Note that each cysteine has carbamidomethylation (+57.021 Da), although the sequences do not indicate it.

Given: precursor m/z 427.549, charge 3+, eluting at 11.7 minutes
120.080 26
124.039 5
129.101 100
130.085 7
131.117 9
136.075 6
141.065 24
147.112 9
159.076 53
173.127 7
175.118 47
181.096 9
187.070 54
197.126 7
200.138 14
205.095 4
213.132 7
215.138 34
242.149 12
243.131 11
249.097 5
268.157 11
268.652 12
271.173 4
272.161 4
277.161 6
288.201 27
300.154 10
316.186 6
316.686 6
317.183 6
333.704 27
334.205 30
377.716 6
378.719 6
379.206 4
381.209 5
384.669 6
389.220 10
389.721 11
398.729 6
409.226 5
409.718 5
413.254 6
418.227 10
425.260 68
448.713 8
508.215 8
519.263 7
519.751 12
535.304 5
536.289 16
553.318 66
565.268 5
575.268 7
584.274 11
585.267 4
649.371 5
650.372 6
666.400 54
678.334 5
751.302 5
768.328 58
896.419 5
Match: LEAAKPYCSNK
Conf.: 0.99
Matched intensity: 28%; Bonds covered: 6 of 10; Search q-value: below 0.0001; From protein: MIF4G domain-containing protein (ifg-1, A0A486WX07); Protein's organism: Caenorhabditis elegans; Order not shown by the fragments: P6-Y7, C8-N10
Labelled peaks:
120.080 26 ?
124.039 5 ?
129.101 100 y1-18
130.085 7 y1-17
131.117 9 ?
136.075 6 imm. Y
141.065 24 ?
147.112 9 y1
159.076 53 ?
173.127 7 ?
175.118 47 ?
181.096 9 ?
187.070 54 ?
197.126 7 ?
200.138 14 ?
205.095 4 ?
213.132 7 ?
215.138 34 a2
242.149 12 ?
243.131 11 b2
249.097 5 ?
268.157 11 ?
268.652 12 ?
271.173 4 ?
272.161 4 ?
277.161 6 ?
288.201 27 ?
300.154 10 ?
316.186 6 ?
316.686 6 ?
317.183 6 ?
333.704 27 ?
334.205 30 ?
377.716 6 ?
378.719 6 ?
379.206 4 ?
381.209 5 ?
384.669 6 y6^2+
389.220 10 ?
389.721 11 ?
398.729 6 ?
409.226 5 ?
409.718 5 ?
413.254 6 ?
418.227 10 ?
425.260 68 ?
448.713 8 y7^2+
508.215 8 y4
519.263 7 ?
519.751 12 y9^2+
535.304 5 ?
536.289 16 ?
553.318 66 ?
565.268 5 ?
575.268 7 y10-18^2+
584.274 11 y10^2+
585.267 4 ?
649.371 5 ?
650.372 6 ?
666.400 54 ?
678.334 5 ?
751.302 5 y6-17
768.328 58 y6
896.419 5 y7

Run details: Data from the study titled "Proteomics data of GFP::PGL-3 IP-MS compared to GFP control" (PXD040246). The sample comes from Caenorhabditis elegans. Sample details: material: embryos; treatment: heat stress (26 °C); extract: GFP-Trap immunoprecipitation. The protein sample was treated with trypsin for digestion. Instrument and fragmentation method: Orbitrap Exploris 480, HCD.